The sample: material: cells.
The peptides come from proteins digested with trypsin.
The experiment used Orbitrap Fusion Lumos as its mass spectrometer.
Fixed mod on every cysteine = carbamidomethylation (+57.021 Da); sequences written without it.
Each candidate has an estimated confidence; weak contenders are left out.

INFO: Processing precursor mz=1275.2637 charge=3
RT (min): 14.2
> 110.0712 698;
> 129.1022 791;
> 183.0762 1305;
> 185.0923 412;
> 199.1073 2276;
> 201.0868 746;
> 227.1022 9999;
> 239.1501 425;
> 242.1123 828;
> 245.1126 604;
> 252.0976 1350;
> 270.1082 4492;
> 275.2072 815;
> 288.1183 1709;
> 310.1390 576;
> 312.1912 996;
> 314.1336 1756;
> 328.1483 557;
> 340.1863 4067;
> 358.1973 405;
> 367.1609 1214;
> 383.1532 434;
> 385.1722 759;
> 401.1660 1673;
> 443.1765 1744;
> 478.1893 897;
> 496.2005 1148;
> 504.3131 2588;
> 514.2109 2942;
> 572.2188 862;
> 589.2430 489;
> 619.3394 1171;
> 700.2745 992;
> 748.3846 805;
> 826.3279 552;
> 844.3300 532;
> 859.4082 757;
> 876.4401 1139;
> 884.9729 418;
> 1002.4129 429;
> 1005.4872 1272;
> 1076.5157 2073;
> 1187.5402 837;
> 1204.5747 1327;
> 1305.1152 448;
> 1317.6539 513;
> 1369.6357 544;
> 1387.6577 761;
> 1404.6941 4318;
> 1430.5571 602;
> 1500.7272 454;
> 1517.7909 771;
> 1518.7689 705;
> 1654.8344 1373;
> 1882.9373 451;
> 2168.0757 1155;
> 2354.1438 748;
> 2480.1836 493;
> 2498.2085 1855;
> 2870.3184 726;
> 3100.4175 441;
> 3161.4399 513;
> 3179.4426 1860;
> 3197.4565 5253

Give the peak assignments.
275.2072 (y2 +KK), 504.3131 (y4 +TQ), 619.3394 (y5 +D), 748.3846 (y6 +E), 876.4401 (y7 +Q), 1005.4872 (y8 +E), 1076.5157 (y9 +A), 1204.5747 (y10 +Q), 1317.6539 (y11 +L), 1404.6941 (y12 +S), 1517.7909 (y13 +I), 1654.8344 (y14 +H), 1882.9373 (y16 +DL), 2168.0757 (y19 +GID), 2354.1438 (y20 +W), 2498.2085 (y22 +GS), 2870.3184 (y25 +DEQ), 3100.4175 (y27 +TE), 3197.4565 (y28 +P), 201.0868 (b2 +[+42.0106]-AS), 288.1183 (b3 +S), 385.1722 (b4 +P), 514.2109 (b5 +E), 129.1022 (y1-H2O), 859.4082 (y7-NH3), 1187.5402 (y10-NH3), 1387.6577 (y12-NH3), 1500.7272 (y13-NH3), 2480.1836 (y22-H2O), 1305.1152 (y23-NH3^2), 1369.6357 (y24-NH3^2), 3179.4426 (y28-H2O), 183.0762 (b2-H2O), 270.1082 (b3-H2O), 367.1609 (b4-H2O), 496.2005 (b5-H2O), 185.0923 (int SP), 199.1073 (int PT), 227.1022 (int PE), 310.1390 (int PTE-H2O), 312.1912 (int LPT), 314.1336 (int SPE), 328.1483 (int PTE), 340.1863 (int PEL), 401.1660 (int SSPE), 443.1765 (int PTED), 572.2188 (int PTEDE), 700.2745 (int PTEDEQ), 110.0712 (imm. H)

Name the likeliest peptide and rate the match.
{"[+42.0106]-ASSPELPTEDEQGSWGIDDLHISLQAEQEDTQKK": 0.99}